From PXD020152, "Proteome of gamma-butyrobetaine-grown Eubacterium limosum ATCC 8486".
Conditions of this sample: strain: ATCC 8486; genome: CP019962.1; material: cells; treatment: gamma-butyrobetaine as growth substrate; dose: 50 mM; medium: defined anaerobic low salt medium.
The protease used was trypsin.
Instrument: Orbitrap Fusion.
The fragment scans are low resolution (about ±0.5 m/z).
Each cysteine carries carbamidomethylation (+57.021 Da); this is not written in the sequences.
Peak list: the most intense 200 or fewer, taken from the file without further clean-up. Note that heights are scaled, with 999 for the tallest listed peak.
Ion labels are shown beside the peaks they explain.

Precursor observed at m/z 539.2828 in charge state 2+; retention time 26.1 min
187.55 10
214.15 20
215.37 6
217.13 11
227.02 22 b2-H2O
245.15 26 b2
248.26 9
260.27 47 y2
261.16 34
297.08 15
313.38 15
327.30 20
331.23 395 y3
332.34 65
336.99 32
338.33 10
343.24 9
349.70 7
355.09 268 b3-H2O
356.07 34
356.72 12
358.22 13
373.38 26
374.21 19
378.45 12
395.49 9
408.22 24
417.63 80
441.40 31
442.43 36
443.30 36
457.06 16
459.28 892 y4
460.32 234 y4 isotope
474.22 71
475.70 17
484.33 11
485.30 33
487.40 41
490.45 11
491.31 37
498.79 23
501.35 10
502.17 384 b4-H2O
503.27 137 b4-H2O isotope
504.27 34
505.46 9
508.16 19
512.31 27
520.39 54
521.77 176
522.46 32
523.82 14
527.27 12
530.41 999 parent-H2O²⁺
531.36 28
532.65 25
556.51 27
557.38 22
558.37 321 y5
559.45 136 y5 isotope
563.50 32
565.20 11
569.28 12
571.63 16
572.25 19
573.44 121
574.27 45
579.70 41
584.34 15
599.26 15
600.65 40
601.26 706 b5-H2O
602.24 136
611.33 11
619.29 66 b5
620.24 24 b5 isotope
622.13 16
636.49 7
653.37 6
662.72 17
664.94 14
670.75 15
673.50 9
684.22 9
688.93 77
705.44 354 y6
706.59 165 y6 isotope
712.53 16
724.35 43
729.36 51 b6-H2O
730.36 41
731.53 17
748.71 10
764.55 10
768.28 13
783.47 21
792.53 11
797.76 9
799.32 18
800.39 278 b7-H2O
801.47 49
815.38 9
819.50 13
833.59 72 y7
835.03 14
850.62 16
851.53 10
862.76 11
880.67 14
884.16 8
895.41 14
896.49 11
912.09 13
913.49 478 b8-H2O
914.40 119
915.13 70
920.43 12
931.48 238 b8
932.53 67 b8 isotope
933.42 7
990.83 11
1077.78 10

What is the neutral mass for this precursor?
It comes to 1076.551 Da, via (m/z − 1.00728) × 2.

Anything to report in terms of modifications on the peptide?
No reportable modification.

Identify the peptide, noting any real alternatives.
EDQFVQAIK 99%

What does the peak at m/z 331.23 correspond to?
Peak m/z 331.23 -> y3: the last 3 residues (AIK), charge 1+.

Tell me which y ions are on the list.
y2, y3, y4, y5, y6 and y7.